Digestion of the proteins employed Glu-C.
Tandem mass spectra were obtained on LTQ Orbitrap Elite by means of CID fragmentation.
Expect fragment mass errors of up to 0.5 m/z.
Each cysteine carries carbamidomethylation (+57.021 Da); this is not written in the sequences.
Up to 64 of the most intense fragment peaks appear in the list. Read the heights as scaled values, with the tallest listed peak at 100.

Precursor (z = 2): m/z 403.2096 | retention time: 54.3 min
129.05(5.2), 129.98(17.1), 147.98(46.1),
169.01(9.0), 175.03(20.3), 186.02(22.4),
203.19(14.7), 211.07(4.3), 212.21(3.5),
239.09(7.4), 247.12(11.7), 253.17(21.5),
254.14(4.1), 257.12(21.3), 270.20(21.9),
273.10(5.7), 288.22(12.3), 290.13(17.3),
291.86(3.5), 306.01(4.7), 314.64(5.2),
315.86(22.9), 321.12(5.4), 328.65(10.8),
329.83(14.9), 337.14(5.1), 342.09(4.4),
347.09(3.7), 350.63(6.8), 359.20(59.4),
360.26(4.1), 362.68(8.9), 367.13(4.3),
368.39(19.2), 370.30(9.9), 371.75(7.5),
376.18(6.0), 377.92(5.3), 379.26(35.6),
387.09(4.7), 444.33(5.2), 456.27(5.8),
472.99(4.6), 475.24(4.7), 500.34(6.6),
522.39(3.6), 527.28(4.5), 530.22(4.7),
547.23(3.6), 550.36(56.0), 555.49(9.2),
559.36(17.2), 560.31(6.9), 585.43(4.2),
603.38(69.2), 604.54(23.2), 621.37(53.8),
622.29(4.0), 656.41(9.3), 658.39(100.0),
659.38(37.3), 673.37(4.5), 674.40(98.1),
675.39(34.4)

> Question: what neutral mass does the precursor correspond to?
804.405 Da; that is (m/z − 1.00728) times 2.

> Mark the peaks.
129.98 y1-H2O+ | 147.98 y1+ | 175.03 a2+ | 203.19 b2+ | 247.12 y2+ | 329.83 b6++ | 444.33 b4+ | 475.24 y4+ | 559.36 b5+ | 560.31 b5+ 13C | 585.43 y5-H2O+ | 603.38 y5+ | 604.54 y5+ 13C | 656.41 y6-H2O+ | 658.39 b6+ | 659.38 b6+ 13C | 674.40 y6+ | 675.39 y6+ 13C

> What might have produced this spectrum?
MAKLDVE - 99%

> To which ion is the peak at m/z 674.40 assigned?
m/z 674.40 is due to y6+, that is, the last 6 residues (AKLDVE), charge 1+.

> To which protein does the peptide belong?
Meiotically up-regulated gene 64 protein (mug64, Q10253), residues 212 to 218.

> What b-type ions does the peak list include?
b2, b4, b5 and b6.

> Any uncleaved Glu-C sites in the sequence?
Count: 0.